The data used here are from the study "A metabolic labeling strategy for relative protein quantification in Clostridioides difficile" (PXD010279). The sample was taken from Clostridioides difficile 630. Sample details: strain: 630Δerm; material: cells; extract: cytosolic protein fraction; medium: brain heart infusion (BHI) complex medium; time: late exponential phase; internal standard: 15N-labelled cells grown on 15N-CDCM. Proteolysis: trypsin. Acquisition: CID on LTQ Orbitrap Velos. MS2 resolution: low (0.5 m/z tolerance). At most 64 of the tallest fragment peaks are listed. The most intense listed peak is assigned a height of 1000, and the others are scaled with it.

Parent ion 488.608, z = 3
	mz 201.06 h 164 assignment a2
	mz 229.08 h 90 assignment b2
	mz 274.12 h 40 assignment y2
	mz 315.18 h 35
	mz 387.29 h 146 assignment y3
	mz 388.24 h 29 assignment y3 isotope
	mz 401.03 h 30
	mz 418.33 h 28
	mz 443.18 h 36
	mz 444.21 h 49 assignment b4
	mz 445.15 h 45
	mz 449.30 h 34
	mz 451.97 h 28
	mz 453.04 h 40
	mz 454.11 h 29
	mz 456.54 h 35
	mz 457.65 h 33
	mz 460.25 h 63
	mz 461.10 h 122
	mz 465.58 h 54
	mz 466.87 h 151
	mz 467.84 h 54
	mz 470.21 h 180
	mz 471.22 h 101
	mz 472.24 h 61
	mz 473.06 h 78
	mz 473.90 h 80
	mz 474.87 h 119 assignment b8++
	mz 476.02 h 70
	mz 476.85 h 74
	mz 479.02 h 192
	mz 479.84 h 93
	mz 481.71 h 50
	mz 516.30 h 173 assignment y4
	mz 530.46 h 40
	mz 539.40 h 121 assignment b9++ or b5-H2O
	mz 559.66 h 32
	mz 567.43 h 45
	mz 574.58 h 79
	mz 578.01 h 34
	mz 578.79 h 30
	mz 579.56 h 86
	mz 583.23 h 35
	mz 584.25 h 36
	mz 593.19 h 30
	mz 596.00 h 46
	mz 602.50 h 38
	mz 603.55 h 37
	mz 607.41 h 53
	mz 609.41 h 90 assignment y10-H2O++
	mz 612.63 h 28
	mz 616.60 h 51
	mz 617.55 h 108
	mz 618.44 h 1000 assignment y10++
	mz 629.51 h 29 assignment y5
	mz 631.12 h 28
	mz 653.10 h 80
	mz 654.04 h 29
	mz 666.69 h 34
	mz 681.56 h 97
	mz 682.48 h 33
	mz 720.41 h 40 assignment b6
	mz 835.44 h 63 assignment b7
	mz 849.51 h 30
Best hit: DISKLYDLEIVR
Confidence: confident
Modified residues: none
Monoisotopic mass: 1462.8031 Da
Explained intensity: 42%
Cleavages seen: 7 of 11
Measured neutral mass: 1462.802 Da
Residues whose order the peaks leave open: D1-I2, S3-K4, L5-Y6, V11-R12